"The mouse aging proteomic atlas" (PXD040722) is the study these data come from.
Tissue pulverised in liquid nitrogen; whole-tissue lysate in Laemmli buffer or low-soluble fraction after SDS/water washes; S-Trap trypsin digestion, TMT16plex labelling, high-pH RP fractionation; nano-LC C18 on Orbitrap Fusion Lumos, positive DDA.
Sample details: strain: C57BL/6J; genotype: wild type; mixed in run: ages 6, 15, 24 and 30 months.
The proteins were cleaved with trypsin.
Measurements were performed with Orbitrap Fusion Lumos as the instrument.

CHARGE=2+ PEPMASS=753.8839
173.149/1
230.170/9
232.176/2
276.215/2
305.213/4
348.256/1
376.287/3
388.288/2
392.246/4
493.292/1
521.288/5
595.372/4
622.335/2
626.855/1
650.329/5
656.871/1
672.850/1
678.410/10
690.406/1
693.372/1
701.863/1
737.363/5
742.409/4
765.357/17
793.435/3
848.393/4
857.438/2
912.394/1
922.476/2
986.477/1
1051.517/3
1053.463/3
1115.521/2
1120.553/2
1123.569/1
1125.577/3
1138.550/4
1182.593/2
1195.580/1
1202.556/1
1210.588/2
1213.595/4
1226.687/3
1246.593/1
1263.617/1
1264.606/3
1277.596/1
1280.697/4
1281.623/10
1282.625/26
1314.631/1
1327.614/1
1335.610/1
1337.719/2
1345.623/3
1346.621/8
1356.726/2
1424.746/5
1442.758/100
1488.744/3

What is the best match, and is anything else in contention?
[TMTpro]-SEEDM[Oxidation]K[TMTpro]GS
Probability: 99%
Competing matches: none in contention

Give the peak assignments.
{"y3": 595.37, "y4": 742.41, "y5": 857.44, "y6": 986.48, "y7": 1115.52, "b1": 392.25, "b2": 521.29, "b3": 650.33, "b4": 765.36, "b5": 912.39, "b6^2": 672.85, "y4-CH4SO": 678.41, "y5-CH4SO": 793.44, "y6-CH4SO": 922.48, "y7-CH4SO": 1051.52, "b5-CH4SO": 848.39, "b6-CH4SO": 1280.70, "b7-CH4SO": 1337.72, "a2": 493.29, "a3": 622.34, "a4": 737.36, "tag ion": 305.21}